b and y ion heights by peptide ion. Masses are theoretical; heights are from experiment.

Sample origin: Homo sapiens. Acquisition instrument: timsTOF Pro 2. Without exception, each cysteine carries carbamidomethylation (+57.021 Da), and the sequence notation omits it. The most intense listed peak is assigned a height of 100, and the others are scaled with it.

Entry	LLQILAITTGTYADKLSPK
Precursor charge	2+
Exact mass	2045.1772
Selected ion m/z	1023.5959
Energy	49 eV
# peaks
1281.668, 100 "y12" / 1180.621, 82 "y11"
652.439, 77 "b6" / 572.377, 75 "y5"
444.282, 54 "y4" / 355.234, 53 "b3"
1465.790, 44 "y14" / 765.523, 33 "b7"
866.571, 30 "b8" / 1125.688, 30 "b11"
468.318, 29 "b4" / 581.402, 27 "b5"
1394.753, 25 "y13" / 1079.573, 14 "y10"

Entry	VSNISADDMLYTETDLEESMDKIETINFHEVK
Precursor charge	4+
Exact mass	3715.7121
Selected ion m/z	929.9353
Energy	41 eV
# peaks
1089.025, 100 "y18^2" / 802.358, 66 "b8"
1139.549, 51 "y19^2" / 987.526, 41 "y8"
933.398, 35 "b9" / 1204.070, 28 "y20^2"
659.351, 25 "y5" / 1046.482, 15 "b10"
1573.215, 13 "y26^2" / 1652.250, 13 "y28^2"

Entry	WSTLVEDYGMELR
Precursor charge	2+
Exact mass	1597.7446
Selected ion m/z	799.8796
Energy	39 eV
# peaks
1012.440, 100 "y8" / 605.308, 79 "y5"
1111.509, 75 "y9" / 768.371, 56 "y6"
883.398, 38 "y7" / 1325.641, 35 "y11"
548.286, 34 "y4" / 1412.673, 32 "y12"
375.166, 31 "b3" / 417.246, 31 "y3"
1224.593, 28 "y10" / 831.388, 25 "b7"
288.203, 24 "y2" / 488.250, 23 "b4"
587.319, 19 "b5" / 1311.556, 17 "b11"
274.119, 15 "b2" / 994.452, 12 "b8"
1051.473, 8 "b9" / 716.361, 4 "b6"

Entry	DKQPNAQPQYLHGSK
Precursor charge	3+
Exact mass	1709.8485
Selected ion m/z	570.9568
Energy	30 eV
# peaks
372.188, 100 "b3" / 352.690, 95 "y6^2"
428.225, 75 "y4" / 929.484, 74 "y8"
541.309, 72 "y5" / 465.246, 68 "y8^2"
292.145, 67 "b5^2" / 583.283, 53 "b5"
704.373, 51 "y6" / 1128.580, 18 "y10"

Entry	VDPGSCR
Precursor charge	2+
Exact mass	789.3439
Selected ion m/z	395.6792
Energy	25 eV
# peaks
335.150, 100 "y2" / 456.209, 27 "b5"
175.119, 22 "y1" / 616.240, 12 "b6"
422.182, 11 "y3"

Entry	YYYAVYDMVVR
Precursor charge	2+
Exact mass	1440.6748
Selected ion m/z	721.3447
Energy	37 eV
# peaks
327.134, 100 "b2" / 881.455, 68 "y7"
490.197, 64 "b3" / 782.387, 64 "y6"
619.323, 61 "y5" / 1115.555, 54 "y9"
504.296, 47 "y4" / 561.234, 23 "b4"
952.492, 10 "y8"

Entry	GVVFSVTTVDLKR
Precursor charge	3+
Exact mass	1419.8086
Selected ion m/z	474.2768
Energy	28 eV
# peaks
832.489, 100 "y7" / 630.393, 72 "y5"
931.557, 72 "y8" / 366.224, 71 "y6^2"
731.441, 61 "y6" / 416.748, 56 "y7^2"
531.325, 47 "y4" / 416.298, 42 "y3"
1018.589, 40 "y9" / 490.266, 39 "b5"
466.282, 31 "y8^2" / 509.798, 24 "y9^2"
583.332, 24 "y10^2" / 303.214, 12 "y2"
589.334, 12 "b6"

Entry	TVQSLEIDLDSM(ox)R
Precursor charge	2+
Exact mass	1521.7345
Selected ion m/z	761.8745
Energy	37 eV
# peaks
637.297, 100 "y5" / 409.186, 99 "y3"
865.408, 95 "y7" / 994.451, 92 "y8"
529.298, 86 "b5" / 752.324, 77 "y6"
524.213, 69 "y4" / 329.182, 68 "b3"
1194.567, 62 "y10" / 416.214, 46 "b4"
201.123, 41 "b2" / 1107.535, 37 "y9"
658.341, 15 "b6" / 1322.626, 14 "y11"